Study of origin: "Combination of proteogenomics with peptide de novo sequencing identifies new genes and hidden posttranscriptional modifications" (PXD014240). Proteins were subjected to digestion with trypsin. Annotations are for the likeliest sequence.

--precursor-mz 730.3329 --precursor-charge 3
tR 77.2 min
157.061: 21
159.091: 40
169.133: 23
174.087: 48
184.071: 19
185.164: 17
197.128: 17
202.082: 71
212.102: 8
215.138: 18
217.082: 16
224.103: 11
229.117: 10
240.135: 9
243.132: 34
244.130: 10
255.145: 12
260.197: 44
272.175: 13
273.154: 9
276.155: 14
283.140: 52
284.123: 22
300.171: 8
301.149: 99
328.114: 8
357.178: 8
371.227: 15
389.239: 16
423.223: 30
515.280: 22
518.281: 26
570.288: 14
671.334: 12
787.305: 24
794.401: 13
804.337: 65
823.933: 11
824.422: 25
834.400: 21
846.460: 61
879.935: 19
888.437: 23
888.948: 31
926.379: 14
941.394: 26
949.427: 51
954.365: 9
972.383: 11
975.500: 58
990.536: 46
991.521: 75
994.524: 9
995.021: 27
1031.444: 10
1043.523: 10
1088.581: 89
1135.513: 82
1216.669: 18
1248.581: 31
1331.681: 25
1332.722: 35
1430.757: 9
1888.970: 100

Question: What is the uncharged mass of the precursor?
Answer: Mass (neutral) 2187.977 Da, computed as (m/z − 1.00728) × 3.

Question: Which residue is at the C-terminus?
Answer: K, lysine.

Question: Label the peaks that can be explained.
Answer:
159.09  W immonium
276.16  y2
423.22  y3
570.29  y4
671.33  y5
787.31  b6-NH3
804.34  b6
834.40  y6
941.39  b7
949.43  y7
1135.51  y8
1248.58  y9

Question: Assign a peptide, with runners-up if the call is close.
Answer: {"KWDDMQHLWDYTFFEK": "99%"}

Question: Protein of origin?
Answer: Actin-related protein 2 (SMACR_06923, A0A8S8ZVW7), residues 85 to 100.

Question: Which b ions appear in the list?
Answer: b6 and b7.

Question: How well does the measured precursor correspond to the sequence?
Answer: Calculation gives m/z 730.3314, hence an error of +2.0 ppm.

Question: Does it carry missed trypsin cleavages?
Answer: 1 missed: after K1.